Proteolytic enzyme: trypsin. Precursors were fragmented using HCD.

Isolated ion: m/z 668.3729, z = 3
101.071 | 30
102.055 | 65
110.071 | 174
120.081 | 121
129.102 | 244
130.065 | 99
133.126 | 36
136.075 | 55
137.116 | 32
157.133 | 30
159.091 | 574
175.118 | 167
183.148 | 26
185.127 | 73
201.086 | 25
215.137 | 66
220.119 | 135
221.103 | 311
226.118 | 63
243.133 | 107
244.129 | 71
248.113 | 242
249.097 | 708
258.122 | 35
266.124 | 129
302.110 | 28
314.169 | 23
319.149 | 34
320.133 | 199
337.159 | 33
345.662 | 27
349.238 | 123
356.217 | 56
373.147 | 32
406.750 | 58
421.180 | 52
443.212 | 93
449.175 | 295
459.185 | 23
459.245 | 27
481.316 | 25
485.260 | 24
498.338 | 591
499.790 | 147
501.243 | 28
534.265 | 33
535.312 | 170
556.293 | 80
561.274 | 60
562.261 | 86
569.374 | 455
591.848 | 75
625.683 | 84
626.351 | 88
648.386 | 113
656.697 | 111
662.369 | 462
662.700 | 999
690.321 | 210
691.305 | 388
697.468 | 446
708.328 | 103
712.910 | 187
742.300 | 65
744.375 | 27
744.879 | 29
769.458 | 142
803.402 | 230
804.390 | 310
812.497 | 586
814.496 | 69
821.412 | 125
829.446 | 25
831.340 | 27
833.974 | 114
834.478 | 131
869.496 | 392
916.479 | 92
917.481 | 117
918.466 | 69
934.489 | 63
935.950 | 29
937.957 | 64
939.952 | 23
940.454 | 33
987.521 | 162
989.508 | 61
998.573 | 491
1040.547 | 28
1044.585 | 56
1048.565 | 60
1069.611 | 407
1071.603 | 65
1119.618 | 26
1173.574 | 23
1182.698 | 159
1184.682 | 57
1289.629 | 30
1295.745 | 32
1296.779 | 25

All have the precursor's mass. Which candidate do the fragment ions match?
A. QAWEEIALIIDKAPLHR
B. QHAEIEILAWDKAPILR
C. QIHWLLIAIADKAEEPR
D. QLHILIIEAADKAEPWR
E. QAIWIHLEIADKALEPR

B

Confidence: almost certain
Assignments: 175.12 [y1], 498.34 [y4], 569.37 [y5], 697.47 [y6], 349.24 [y6++], 812.50 [y7], 406.75 [y7++], 998.57 [y8], 499.79 [y8++], 1069.61 [y9], 535.31 [y9++], 1182.70 [y10], 591.85 [y10++], 648.39 [y11++], 712.91 [y12++], 769.46 [y13++], 833.97 [y14++], 869.50 [y15++], 625.68 [y16+++], 266.12 [b2], 337.16 [b3], 708.33 [b6], 821.41 [b7], 934.49 [b8], 481.32 [y4-NH3], 248.11 [b2-H2O], 249.10 [b2-NH3], 319.15 [b3-H2O], 320.13 [b3-NH3], 449.18 [b4-NH3], 561.27 [b5-H2O], 562.26 [b5-NH3], 690.32 [b6-H2O], 691.31 [b6-NH3], 345.66 [b6-H2O++], 803.40 [b7-H2O], 804.39 [b7-NH3], 916.48 [b8-H2O], 987.52 [b9-H2O], 744.38 [b13-H2O++], 744.88 [b13-NH3++], 101.07 [a1], 662.37 [prec-H2O+++], 662.70 [prec-NH3+++], 157.13 [internal LA-CO], 185.13 [internal LA], 201.09 [internal AE], 215.14 [internal EI-CO], 243.13 [internal EI], 244.13 [internal DK], 258.12 [internal AW], 302.11 [internal WD], 314.17 [internal AEI], 356.22 [internal IEI], 373.15 [internal AWD], 443.21 [internal AEIE], 485.26 [internal EIEI], 501.24 [internal AWDK], 102.06 [imm. E], 110.07 [imm. H], 159.09 [imm. W], 834.48 [y14++ 13C]